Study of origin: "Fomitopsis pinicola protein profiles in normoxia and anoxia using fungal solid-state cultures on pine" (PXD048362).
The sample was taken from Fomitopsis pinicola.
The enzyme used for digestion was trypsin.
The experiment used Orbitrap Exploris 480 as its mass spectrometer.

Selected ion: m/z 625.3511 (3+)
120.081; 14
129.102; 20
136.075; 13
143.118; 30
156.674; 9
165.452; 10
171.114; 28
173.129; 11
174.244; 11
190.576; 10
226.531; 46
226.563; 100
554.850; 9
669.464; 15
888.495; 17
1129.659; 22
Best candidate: VAAGLDAFSSSAQPVKVVK
How sure: low, 60%
Fragment ions:
  173.129 y3^2
  669.464 y6
  1129.659 y11
  171.114 b2
  129.102 y1-H2O
  143.118 a2
  120.081 Imm-F